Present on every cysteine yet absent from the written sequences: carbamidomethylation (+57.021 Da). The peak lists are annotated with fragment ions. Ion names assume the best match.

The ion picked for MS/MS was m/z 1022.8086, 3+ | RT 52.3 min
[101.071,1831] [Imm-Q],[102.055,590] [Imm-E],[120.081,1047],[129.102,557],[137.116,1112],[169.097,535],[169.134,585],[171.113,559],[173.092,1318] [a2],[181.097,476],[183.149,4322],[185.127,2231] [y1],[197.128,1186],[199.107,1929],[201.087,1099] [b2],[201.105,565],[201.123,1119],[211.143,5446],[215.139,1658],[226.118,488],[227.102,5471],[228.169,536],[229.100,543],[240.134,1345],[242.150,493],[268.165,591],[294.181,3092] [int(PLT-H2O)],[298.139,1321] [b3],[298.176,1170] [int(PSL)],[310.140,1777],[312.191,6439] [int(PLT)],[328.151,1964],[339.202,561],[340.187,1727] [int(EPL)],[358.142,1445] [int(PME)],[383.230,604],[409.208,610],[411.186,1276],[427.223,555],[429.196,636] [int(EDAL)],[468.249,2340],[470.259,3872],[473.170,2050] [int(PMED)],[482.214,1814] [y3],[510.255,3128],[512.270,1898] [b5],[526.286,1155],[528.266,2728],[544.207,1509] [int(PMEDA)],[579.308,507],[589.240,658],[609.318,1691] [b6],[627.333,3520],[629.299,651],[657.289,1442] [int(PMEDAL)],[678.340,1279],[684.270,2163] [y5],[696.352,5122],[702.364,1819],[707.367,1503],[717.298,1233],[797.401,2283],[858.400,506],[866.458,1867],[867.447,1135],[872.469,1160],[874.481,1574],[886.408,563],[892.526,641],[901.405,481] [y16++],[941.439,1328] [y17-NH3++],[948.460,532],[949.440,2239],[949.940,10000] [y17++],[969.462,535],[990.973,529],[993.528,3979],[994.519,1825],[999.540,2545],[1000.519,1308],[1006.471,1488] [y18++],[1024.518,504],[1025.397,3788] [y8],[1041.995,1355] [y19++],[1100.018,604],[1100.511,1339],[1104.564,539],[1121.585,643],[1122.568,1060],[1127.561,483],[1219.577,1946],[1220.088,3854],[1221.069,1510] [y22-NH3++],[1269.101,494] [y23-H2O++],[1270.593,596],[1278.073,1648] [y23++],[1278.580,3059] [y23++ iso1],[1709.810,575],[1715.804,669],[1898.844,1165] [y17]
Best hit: AEPLTPMEDALPPSLSGQAK(+8)PEDSDCHR(+10) 90%
Error: -4.9 ppm
Bonds covered: 12 of 27
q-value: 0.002
Stretches of unproven order: A1-E2, L4-T5, M7-D9, P13-K20, P21-D23, S24-D25, C26-H27

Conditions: Source organism: Homo sapiens. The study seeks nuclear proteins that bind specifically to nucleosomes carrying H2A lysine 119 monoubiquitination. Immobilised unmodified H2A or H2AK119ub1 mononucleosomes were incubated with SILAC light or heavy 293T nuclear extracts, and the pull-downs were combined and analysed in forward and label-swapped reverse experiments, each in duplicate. Proteins were proteolysed with trypsin. MS instrument: Q Exactive | fragmentation: HCD.